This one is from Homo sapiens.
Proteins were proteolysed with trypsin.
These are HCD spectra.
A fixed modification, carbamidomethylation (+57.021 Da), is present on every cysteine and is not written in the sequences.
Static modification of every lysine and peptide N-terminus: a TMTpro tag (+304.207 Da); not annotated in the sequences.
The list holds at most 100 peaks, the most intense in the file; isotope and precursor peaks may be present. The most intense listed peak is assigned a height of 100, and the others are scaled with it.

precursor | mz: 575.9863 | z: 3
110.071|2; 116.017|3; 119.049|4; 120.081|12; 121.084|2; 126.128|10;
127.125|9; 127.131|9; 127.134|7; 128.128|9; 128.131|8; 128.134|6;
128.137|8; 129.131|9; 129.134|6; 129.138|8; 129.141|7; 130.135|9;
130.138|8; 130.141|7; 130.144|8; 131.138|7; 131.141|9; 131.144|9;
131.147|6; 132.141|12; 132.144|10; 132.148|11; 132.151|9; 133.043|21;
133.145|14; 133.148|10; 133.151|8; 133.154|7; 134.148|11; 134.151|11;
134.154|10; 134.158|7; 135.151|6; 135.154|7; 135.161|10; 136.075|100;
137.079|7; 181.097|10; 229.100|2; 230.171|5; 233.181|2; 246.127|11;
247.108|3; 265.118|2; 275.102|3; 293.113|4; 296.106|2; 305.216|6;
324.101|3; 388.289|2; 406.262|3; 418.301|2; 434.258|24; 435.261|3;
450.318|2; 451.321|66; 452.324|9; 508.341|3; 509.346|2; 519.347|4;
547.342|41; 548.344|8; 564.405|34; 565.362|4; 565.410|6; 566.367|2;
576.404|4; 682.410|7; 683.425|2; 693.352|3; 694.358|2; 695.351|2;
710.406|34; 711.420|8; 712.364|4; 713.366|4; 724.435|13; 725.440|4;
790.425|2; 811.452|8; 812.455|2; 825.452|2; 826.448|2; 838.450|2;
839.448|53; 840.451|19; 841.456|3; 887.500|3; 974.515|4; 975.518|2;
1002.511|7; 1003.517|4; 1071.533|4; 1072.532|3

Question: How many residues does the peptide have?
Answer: It has 8 residues.

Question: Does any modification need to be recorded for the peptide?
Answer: Negative.

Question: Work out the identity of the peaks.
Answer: 126.128 reporter ion, 127.125 reporter ion, 127.131 reporter ion, 127.134 reporter ion, 128.128 reporter ion, 128.131 reporter ion, 128.134 reporter ion, 128.137 reporter ion, 129.131 reporter ion, 129.134 reporter ion, 129.138 reporter ion, 129.141 reporter ion, 130.135 reporter ion, 130.138 reporter ion, 130.141 reporter ion, 130.144 reporter ion, 131.138 reporter ion, 131.141 reporter ion, 131.144 reporter ion, 131.147 reporter ion, 132.141 reporter ion, 132.144 reporter ion, 132.148 reporter ion, 132.151 reporter ion, 133.043 Imm-C(cam), 133.145 reporter ion, 133.148 reporter ion, 133.151 reporter ion, 133.154 reporter ion, 134.148 reporter ion, 134.151 reporter ion, 134.154 reporter ion, 134.158 reporter ion, 135.151 reporter ion, 135.154 reporter ion, 135.161 reporter ion, 136.075 Imm-Y, 137.079 Imm-Y 13C, 265.118 internal YE-CO, 275.102 internal YE-H2O, 293.113 internal YE, 296.106 internal YC-CO, 305.216 tag ion, 324.101 internal YC, 406.262 a1, 434.258 b1, 435.261 b1 13C, 451.321 y1, 452.324 y1 13C, 519.347 a2, 547.342 b2, 548.344 b2 13C, 564.405 y2, 565.410 y2 13C, 682.410 a3, 710.406 b3, 724.435 y3, 725.440 y3 13C, 811.452 a4, 812.455 a4 13C, 839.448 b4, 840.451 b4 13C, 841.456 b4 13C2, 887.500 y4, 974.515 a5, 975.518 a5 13C, 1002.511 b5, 1003.517 b5 13C

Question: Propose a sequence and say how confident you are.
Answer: ELYEYCIK - very strong

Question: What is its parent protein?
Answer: Protein BUD31 homolog (BUD31, P41223), residues 73 to 80.

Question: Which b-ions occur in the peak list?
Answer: b1, b2, b3, b4 and b5.

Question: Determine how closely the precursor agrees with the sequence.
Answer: The error is +3.8 ppm relative to the theoretical m/z of 575.9841.